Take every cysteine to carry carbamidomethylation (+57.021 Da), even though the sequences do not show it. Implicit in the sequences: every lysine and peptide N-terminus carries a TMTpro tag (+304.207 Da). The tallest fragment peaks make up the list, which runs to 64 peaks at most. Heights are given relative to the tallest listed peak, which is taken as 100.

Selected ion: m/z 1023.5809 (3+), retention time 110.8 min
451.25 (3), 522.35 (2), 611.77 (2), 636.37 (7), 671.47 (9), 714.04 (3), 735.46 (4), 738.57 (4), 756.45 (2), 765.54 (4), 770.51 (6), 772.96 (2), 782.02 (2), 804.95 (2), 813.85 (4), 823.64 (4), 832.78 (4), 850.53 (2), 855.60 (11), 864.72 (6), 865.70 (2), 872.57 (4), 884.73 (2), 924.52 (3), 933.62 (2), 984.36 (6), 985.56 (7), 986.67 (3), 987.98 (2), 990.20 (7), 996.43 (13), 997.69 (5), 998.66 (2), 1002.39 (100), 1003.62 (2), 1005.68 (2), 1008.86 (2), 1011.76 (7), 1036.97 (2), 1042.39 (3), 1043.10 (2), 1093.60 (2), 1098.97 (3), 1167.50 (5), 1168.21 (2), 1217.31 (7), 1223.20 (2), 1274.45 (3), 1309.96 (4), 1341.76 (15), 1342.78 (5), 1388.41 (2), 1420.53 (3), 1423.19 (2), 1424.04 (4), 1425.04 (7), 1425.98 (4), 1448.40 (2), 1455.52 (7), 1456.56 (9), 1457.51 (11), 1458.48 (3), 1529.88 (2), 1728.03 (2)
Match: M(+15.99)KLPQFGISTPGSDLHVNAK
Conf.: 99%
Lower-ranked matches: none found
PTMs: oxidation on M1
Calculated monoisotopic mass: 3067.7310 Da
Error: -3.3 ppm
Intensity explained: 32%
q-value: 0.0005
Source protein: Neuroblast differentiation-associated protein AHNAK (AHNAK, Q09666)
Location: 5406-5425
Protein's organism: Homo sapiens
Neutral mass: 3067.721 Da
Stretches of unproven order: M1-L3, Q5-F6, S9-T10, P11-D14
Annotated peaks:
mz,ion
451.25,y1+
522.35,y2+
636.37,y3+
671.47,y10++
714.04,b7++
735.46,y4+
765.54,y12++
770.51,b8++
850.53,y14++
855.60,b10-H2O++
864.72,b10++
872.57,y5+
985.56,y6+
986.67,y6+ isotope
987.98,y16++
997.69,b3+
998.66,b3+ isotope
1217.31,b17++
1309.96,b19++
1341.76,y10+
1342.78,y10+ isotope
1529.88,y12+
1728.03,b10+

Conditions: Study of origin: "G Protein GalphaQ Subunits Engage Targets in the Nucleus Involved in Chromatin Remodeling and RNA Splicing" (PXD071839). The sample was taken from Homo sapiens. Sample details: strain: HEK293A; material: cells; extract: streptavidin pulldown of biotinylated proteins; multiplexed conditions: Galphaq(Q209L)-TurboID, Galphaq(wild type)-TurboID, TurboID-CaaX control. Enzyme: trypsin. Instrument = Orbitrap Fusion; fragmentation = CID. Fragment tolerance: 0.5 m/z.